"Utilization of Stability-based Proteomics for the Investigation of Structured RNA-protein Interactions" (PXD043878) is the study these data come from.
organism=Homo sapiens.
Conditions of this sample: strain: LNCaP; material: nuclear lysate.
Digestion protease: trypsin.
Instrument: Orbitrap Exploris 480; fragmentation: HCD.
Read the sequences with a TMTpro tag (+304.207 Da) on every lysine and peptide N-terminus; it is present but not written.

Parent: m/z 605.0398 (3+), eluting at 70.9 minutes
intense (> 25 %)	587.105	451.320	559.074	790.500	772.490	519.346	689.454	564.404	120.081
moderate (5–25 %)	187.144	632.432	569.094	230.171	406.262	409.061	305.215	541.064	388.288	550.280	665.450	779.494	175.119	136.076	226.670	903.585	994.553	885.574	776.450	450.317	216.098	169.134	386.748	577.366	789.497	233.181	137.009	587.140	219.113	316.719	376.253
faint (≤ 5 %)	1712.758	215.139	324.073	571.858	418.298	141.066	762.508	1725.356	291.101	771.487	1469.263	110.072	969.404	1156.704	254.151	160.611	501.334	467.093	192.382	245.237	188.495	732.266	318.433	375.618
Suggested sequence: TILGTIMNTIK
Confidence: near certain
Formula: C69[13C]14H147N15[15N]4O22S
Calculated mass: 1812.1040 Da
Intensity explained: 41%
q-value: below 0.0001
Organism: Homo sapiens
Residues the ladder does not order: none
Interpreted peaks: 305.215 whole tag, 406.262 b1, 451.320 y1, 501.334 b2-H2O, 519.346 b2, 564.404 y2, 632.432 b3, 665.450 y3, 689.454 b4, 762.508 a5, 772.490 b5-H2O, 779.494 y4, 790.500 b5, 885.574 b6-H2O, 903.585 b6